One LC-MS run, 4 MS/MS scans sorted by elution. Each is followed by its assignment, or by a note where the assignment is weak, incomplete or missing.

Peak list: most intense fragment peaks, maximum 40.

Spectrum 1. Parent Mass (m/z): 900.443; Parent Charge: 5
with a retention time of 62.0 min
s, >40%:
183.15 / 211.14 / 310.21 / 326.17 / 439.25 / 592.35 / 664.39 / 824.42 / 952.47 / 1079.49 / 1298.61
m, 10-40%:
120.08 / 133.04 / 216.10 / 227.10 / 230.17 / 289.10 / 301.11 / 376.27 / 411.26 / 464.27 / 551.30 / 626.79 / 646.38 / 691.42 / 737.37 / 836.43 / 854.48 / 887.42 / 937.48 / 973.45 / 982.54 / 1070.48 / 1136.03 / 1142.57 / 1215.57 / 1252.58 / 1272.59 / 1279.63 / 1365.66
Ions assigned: 133.04 imm(C(cam)); 183.15 int(PI-CO); 211.14 int(PI); 227.10 int(EP); 230.17 whole tag; 289.10 int(C(+57.02)Q); 301.11 int(QN(+0.98)G); 310.21 int(LVP); 326.17 int(VEP); 376.27 y1; 439.25 int(PIVE); 464.27 b2; 551.30 b3; 592.35 y3; 646.38 b4-H2O; 664.39 b4; 691.42 y4; 824.42 b5; 854.48 y5; 887.42 y12++; 952.47 b6; 973.45 y14++; 982.54 y6; 1070.48 y16-H2O++; 1079.49 y16++; 1136.03 y17++; 1142.57 y7; 1215.57 b30+++; 1252.58 b9; 1279.63 y8; 1298.61 y20++; 1365.66 b10
Proposed peptide: (+229.16)-YASIC(+57.02)QQN(+0.98)GLVPIVEPEVLPDGDHDLEHC(+57.02)QYVSEK(+229.16)
Match confidence: probable, 95%
Modified residues: a TMT 6/10/11-plex tag on the N-terminus, carbamidomethylation on C5, deamidation on N8, carbamidomethylation on C29 and a TMT 6/10/11-plex tag on K35
Matched intensity: 90%
Bond coverage: 19 of 34
Source protein: Fructose-bisphosphate aldolase B (Aldob, Q91Y97)
Location: 174-208
Protein's organism: Mus musculus
Measured neutral mass: 4497.179 Da

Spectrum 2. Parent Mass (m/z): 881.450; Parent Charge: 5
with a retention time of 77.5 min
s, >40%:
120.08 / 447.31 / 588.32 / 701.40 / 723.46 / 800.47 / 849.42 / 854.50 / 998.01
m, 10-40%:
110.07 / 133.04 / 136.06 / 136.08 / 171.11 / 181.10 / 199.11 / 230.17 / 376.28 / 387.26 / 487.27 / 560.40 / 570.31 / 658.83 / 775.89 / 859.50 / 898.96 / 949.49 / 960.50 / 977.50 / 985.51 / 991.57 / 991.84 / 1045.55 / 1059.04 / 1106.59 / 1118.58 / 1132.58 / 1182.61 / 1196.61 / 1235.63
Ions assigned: 110.07 imm(H); 120.08 imm(F); 133.04 imm(C(cam)); 136.08 imm(Y); 230.17 whole tag; 376.28 y1; 447.31 y2; 487.27 b3; 560.40 y3; 570.31 b4-H2O; 588.32 b4; 701.40 b5; 723.46 y4; 775.89 y11++; 800.47 b6; 849.42 y12++; 854.50 y5; 898.96 y13++; 949.49 y14++; 960.50 b7; 985.51 b17++; 991.57 y6; 1059.04 b18++; 1106.59 y7; 1132.58 b19++; 1196.61 b20++; 1235.63 y8
Proposed peptide: (+229.16)-EGATLVC(+57.02)GGNQVPRPGFFFQP(+15.99)TVFTDVEDHMYIAK(+229.16) as its M+1 isotope
Match confidence: probable, 95%
Modified residues: a TMT 6/10/11-plex tag on the N-terminus, carbamidomethylation on C7, oxidation on P21 and a TMT 6/10/11-plex tag on K35
Matched intensity: 77%
Bond coverage: 21 of 34
Source protein: Cytosolic 10-formyltetrahydrofolate dehydrogenase (Aldh1l1, Q8R0Y6)
Location: 768-802
Protein's organism: Mus musculus
Measured neutral mass: 4402.214 Da (M+1 peak)

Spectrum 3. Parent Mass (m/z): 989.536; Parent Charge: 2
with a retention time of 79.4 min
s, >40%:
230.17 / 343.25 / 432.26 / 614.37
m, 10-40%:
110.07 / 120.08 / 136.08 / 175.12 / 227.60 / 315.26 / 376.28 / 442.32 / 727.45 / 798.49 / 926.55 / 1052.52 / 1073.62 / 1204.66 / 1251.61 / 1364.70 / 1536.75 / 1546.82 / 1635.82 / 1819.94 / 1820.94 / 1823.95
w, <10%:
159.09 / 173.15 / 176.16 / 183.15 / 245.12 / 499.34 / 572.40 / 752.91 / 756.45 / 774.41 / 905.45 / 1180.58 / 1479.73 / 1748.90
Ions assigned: 120.08 imm(F); 175.12 y1; 230.17 whole tag; 245.12 y2-NH3; 315.26 a1; 343.25 b1; 432.26 y4; 442.32 b2; 499.34 b3; 614.37 b4; 727.45 b5; 774.41 y7; 798.49 b6; 905.45 y8; 926.55 b7; 1052.52 y9; 1073.62 b8; 1180.58 y10; 1204.66 b9; 1251.61 y11; 1364.70 y12; 1479.73 y13; 1536.75 y14; 1546.82 b12; 1635.82 y15
Proposed peptide: (+229.16)-IVGDLAQFMVQN(+0.98)GLSR
Match confidence: confident, 99%
Modified residues: a TMT 6/10/11-plex tag on the N-terminus and deamidation on N12
Matched intensity: 79%
Bond coverage: 11 of 15
Measured neutral mass: 1977.057 Da

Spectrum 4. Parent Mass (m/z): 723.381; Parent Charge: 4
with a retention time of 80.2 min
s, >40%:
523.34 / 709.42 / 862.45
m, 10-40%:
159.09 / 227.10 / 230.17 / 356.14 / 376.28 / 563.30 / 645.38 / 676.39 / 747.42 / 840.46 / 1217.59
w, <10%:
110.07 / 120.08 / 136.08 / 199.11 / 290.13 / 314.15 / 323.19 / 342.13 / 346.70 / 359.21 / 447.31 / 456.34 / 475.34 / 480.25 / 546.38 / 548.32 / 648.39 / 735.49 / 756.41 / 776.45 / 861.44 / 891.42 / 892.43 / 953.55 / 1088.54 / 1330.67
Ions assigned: 110.07 imm(H); 120.08 imm(F); 136.08 imm(Y); 230.17 whole tag; 314.15 b3; 323.19 y4++; 376.28 y1; 548.32 y3; 645.38 y4; 756.41 y5-NH3
Proposed peptide: NAQLDYVDLYIIHFPMALQPGDK(+229.16)
Match confidence: possible, 60%
Measured neutral mass: 2889.495 Da

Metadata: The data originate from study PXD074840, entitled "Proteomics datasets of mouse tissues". Taxonomy: Mus musculus. Tissue lysis in RIPA, acetone precipitation, trypsin digestion, TMT11plex labelling, ZIC-HILIC glycopeptide enrichment; Vanquish Neo nanoLC, Orbitrap Exploris 240, DDA stepped HCD. Digested with trypsin. Fragmentation by HCD; spectra measured on Orbitrap Exploris 240.